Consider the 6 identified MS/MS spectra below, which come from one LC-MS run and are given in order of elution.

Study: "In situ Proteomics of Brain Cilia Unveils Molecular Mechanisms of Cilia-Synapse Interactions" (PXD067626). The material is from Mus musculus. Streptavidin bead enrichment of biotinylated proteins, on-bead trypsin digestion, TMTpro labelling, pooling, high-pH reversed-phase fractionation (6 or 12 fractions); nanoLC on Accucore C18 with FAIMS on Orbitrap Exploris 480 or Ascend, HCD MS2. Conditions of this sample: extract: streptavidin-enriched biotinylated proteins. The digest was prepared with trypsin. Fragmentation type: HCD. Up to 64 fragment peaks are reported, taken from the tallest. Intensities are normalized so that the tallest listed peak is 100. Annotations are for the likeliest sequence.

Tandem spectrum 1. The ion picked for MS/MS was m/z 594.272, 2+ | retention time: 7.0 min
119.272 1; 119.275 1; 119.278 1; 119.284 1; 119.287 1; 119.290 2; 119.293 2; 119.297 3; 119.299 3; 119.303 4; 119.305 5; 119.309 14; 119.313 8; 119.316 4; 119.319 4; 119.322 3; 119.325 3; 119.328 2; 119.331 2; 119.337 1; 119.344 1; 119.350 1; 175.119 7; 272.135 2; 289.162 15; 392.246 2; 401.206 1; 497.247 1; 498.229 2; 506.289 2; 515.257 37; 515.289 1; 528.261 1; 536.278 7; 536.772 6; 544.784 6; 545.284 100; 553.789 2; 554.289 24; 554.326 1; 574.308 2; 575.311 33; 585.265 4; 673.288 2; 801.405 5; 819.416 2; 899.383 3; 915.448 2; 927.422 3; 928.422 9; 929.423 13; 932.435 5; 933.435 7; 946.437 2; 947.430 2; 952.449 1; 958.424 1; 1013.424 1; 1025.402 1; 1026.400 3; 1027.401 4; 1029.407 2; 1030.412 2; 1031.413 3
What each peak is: y1 175.119, y2-NH3 272.135, y2 289.162, b1 392.246, y4-H2O 497.247, y4-NH3 498.229, b2 506.289, y4 515.257, precursor-H3PO4^2 545.284, b3-H3PO4 575.311, precursor-H2O^2 585.265, b3 673.288, b5-H3PO4 801.405, b5 899.383, b6-H3PO4 915.448, b6 1013.424
Plausible peptides:
1. [+304.2071]-SNS[+79.9663]PENR, 98%

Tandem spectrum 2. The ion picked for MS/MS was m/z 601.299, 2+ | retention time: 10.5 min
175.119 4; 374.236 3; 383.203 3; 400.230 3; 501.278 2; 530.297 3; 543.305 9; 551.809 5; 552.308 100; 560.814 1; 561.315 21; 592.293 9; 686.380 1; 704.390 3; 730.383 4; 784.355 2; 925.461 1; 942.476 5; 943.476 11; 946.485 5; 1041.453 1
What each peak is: y1 175.119, y3-NH3 383.203, y3 400.230, y4 501.278, precursor-H3PO4^2 552.308, precursor-H2O^2 592.293, b5-H3PO4 704.390, y7 730.383, b5-H2O 784.355
Plausible peptides:
1. [+304.2071]-S[+79.9663]GTATPQR, 90%

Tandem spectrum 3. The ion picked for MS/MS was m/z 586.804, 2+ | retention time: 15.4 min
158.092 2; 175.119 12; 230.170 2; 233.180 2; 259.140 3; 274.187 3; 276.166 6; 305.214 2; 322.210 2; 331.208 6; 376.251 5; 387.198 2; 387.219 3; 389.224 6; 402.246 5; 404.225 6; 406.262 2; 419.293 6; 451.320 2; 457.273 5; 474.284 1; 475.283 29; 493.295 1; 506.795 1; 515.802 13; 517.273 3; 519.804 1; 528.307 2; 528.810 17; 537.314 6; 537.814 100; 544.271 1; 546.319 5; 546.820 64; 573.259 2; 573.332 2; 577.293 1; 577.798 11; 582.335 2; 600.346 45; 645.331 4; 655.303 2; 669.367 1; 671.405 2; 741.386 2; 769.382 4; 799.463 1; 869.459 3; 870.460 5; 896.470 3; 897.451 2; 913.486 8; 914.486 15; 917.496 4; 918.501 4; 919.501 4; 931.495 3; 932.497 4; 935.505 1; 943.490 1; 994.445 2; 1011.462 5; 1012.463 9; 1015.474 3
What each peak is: y1-NH3 158.092, y1 175.119, y2-NH3 259.140, y2 276.166, tag ion 305.214, y3-NH3 387.198, y3 404.225, b1 406.262, b2-H3PO4 475.283, precursor-H3PO4^2 537.814, b2 573.259, precursor-H2O^2 577.798, y5-H2O 582.335, y5 600.346, y6-H3PO4 669.367, b4-H3PO4 671.405, a4 741.386, b4 769.382, b5-H3PO4 799.463
Plausible peptides:
1. [+304.2071]-TS[+79.9663]PVQTR, 99%

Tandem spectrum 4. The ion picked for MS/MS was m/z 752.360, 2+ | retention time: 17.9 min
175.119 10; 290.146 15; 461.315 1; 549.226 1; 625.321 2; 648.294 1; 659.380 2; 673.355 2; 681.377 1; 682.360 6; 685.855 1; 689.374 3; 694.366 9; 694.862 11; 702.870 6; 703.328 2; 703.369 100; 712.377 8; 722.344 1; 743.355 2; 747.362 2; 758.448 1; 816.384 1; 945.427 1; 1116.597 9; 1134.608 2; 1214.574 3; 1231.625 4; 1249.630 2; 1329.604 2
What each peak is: y1 175.119, y2 290.146, b1 461.315, y5 549.226, y6 648.294, b3-H3PO4 659.380, precursor-H3PO4^2 703.369, precursor-H2O^2 743.355, y7 747.362, b4-H3PO4 758.448, y8-H3PO4 816.384, y9-H3PO4 945.427, b8-H3PO4 1116.597, b8 1214.574, b9-H3PO4 1231.625, b9 1329.604
Plausible peptides:
1. [+304.2071]-RES[+79.9663]VVSGDDR, 99%

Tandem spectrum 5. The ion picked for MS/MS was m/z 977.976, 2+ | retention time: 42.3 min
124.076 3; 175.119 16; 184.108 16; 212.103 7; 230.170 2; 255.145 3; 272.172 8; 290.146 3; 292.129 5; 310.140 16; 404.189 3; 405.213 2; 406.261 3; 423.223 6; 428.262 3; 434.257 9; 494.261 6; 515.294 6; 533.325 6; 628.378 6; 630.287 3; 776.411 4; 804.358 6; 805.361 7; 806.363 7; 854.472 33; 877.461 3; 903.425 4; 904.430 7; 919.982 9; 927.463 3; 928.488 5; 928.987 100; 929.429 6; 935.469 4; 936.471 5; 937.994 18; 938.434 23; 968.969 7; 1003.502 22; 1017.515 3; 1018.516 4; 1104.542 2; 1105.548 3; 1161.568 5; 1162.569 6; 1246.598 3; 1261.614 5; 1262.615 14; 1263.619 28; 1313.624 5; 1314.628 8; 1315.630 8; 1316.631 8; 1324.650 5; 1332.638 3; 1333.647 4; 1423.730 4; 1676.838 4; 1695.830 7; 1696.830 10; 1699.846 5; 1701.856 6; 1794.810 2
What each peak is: y1 175.119, y2-NH3 255.145, y2 272.172, a1 406.261, y4 428.262, b1 434.257, y5 515.294, b2 533.325, y6 628.378, b5 776.411, y8 854.472, b6 877.461, precursor-H3PO4^2 928.987, precursor-H2O^2 968.969, b8-H3PO4 1003.502, y14-H3PO4 1324.650, y15-H3PO4 1423.730
Plausible peptides:
1. [+304.2071]-EVGGETGS[+79.9663]PELSGVPR, 98%

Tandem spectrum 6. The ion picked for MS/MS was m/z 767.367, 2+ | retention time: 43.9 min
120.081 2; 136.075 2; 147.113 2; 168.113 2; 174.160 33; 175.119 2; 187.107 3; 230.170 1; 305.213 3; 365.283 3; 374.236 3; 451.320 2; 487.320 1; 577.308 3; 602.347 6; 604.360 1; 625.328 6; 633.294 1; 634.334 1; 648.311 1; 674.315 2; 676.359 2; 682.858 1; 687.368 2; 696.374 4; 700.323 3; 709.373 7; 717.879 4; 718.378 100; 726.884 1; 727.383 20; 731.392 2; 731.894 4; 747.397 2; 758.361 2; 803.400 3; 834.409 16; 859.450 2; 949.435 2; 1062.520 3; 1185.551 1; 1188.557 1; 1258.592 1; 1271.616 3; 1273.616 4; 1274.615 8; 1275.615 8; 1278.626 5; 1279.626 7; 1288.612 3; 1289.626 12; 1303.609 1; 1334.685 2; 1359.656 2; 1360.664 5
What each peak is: immonium F 120.081, y2 187.107, tag ion 305.213, b2-H3PO4 487.320, y5 577.308, b3-H3PO4 602.347, b9-H3PO4^2 625.328, b9^2 674.315, b3 700.323, precursor-H3PO4^2 718.378, precursor-H2O^2 758.361, y8 834.409, b6-H3PO4 859.450, y9 949.435, y10 1062.520
Plausible peptides:
1. [+304.2071]-S[+79.9663]LDGAEFSRPA, 99%